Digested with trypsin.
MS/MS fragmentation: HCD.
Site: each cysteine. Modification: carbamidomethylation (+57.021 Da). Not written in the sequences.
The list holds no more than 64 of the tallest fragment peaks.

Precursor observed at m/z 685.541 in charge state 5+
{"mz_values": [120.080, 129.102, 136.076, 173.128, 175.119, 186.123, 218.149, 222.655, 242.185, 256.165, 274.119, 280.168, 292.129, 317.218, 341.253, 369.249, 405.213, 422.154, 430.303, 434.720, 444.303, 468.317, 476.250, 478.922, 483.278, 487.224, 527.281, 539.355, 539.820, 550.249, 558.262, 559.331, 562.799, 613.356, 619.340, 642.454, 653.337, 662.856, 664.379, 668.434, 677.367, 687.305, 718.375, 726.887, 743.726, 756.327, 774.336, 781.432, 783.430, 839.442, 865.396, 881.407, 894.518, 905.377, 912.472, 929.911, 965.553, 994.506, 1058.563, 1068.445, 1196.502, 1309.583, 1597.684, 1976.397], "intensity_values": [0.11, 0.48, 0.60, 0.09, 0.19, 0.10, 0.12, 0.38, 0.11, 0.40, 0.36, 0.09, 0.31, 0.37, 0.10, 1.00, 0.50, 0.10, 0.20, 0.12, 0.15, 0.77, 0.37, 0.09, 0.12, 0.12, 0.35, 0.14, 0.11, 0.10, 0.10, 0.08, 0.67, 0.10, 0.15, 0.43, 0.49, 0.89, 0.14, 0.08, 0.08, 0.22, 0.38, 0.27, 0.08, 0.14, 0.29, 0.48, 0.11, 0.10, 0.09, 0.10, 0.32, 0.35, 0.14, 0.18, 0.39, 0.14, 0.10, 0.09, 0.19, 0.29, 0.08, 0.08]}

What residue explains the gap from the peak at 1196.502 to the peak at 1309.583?
The peaks are 113.081 apart, matching leucine or isoleucine (L/I) with residue mass 113.084.

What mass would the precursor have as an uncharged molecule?
Applying (m/z − 1.00728) × 5 yields 3422.669 Da.

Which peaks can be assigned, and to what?
Imm-Y (136.08); y1 (175.12); internal GK (186.12); y3^2 (222.66); internal IK (242.19); y4^2 (280.17); internal YQ (292.13); internal YQI (405.21); internal YEE (422.15); y7^2 (434.72); y3 (444.30); b4 (487.22); y9^2 (527.28); internal KYEE (550.25); b5 (558.26); y4 (559.33); y10^2 (562.80); y11^2 (619.34); y12^2 (662.86); b6 (687.31); y13-NH3^2 (718.38); y13^2 (726.89); b7-H2O (756.33); b7 (774.34); y14^2 (783.43); y15-NH3^2 (839.44); b14^2 (865.40); b8 (905.38); y16^2 (912.47); b15^2 (929.91); b9 (1068.45); b10 (1196.50); b11 (1309.58)

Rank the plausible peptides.
[Carbamyl]-SRAEAESMYQIKYEELQSLAGKHGDDLRR
P(correct): 99%
Close rivals: n/a